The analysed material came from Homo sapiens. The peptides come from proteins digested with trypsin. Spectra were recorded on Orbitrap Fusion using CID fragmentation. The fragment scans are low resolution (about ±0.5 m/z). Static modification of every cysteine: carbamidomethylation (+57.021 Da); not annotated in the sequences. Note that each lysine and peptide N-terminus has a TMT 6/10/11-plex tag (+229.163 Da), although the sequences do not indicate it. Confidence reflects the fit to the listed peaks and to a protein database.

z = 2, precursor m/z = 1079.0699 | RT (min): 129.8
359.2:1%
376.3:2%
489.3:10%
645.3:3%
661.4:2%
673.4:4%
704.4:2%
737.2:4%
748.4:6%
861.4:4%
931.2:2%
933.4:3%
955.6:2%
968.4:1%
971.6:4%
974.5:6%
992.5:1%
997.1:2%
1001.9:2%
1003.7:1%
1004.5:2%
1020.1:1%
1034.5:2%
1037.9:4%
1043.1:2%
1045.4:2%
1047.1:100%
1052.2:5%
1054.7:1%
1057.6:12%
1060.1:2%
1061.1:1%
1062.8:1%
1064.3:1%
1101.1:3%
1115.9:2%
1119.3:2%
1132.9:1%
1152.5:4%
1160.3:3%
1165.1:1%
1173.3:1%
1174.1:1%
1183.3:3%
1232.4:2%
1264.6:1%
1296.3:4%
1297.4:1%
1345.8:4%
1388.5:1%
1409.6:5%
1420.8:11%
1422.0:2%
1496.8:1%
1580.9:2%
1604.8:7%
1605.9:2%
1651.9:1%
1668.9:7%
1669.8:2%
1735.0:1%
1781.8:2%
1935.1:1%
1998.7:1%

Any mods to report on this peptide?
Yes, as follows: oxidation on M2.

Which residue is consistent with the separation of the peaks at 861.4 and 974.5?
Spacing 113.1 -> leucine or isoleucine (L/I), residue mass 113.1.

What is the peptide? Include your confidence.
EM[Oxidation]ACPYSVLISGDIK
How sure: confident

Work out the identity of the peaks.
y1 = 376.3, y2 = 489.3, y4 = 661.4, y5 = 748.4, y6 = 861.4, y7 = 974.5, y11 = 1420.8, y12 = 1580.9, b4 = 737.2, b8 = 1183.3, b9 = 1296.3, b10 = 1409.6, b13 = 1668.9, b9 M+1 = 1297.4, b13 M+1 = 1669.8

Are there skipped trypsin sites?
Count: 0.

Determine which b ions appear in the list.
b4, b8, b9, b10 and b13.

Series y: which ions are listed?
y1, y2, y4, y5, y6, y7, y11 and y12.